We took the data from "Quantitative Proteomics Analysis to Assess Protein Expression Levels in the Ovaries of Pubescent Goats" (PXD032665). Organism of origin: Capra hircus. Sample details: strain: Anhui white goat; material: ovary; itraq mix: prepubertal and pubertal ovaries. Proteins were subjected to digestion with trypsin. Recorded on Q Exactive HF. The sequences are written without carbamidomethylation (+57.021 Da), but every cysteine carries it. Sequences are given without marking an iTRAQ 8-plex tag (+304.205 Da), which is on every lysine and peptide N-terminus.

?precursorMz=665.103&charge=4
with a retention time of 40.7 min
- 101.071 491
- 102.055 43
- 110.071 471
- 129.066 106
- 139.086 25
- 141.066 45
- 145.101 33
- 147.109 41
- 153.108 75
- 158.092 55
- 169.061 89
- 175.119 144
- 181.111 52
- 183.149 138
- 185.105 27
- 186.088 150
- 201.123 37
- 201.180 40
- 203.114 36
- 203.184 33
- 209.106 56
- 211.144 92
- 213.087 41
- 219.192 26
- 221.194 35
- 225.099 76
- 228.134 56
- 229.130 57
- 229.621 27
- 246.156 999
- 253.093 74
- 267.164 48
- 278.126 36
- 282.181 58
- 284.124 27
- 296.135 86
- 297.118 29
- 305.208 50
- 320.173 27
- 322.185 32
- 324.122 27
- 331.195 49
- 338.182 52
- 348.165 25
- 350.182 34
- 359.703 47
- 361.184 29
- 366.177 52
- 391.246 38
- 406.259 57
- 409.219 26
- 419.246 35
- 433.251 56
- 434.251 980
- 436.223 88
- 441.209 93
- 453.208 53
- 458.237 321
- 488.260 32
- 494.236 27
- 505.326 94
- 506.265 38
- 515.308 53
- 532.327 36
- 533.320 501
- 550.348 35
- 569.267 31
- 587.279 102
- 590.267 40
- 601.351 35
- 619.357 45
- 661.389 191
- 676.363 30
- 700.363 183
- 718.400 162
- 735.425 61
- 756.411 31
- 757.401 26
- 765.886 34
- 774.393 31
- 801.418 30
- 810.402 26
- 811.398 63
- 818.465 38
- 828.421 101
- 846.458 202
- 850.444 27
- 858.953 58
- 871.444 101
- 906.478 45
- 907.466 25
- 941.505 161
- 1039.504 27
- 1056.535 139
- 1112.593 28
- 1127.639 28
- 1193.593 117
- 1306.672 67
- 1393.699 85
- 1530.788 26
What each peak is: imm(Q) (101.07); imm(E) (102.06); imm(H) (110.07); y1-17 (158.09); y1 (175.12); int PL-28 (183.15); int QG (186.09); int SL (201.12); int PL (211.14); int PD (213.09); int HS (225.10); int VQ (228.13); y2-17 (229.13); y4^2 (229.62); y2 (246.16); int HD (253.09); int AHS-18 (278.13); int PLA (282.18); int PDA (284.12); int AHS (296.14); int HSL-18 (320.17); int LAH (322.19); int HSL (338.18); y3 (361.18); int LHD (366.18); a1 (406.26); int LAHS (409.22); b1 (434.25); y11^3 (436.22); y4-17 (441.21); int SLHD (453.21); y4 (458.24); int HDLQ (494.24); a2 (505.33); b2-18 (515.31); b2 (533.32); y5-18 (569.27); y5 (587.28); int PLAHSL (619.36); b3 (661.39); b10^2 (676.36); y6 (700.36); b4 (718.40); y13^2 (765.89); y14^2 (801.42); y7-18 (810.40); y7-17 (811.40); a5 (818.47); y7 (828.42); b5 (846.46); b13-17^2 (850.44); b13^2 (858.95); y16^2 (906.48); y8 (941.51); y9-17 (1039.50); y9 (1056.54); y20^2 (1112.59); b8 (1127.64); y10 (1193.59); y11 (1306.67); y12 (1393.70); y13 (1530.79)
Likeliest peptide: EVQGQPLAHSLHDLQLEPDAR
Certainty: 99%
Modified residues: only the fixed ones
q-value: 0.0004
Neutral mass: 2656.383 Da
Stretches of unproven order: P6-L7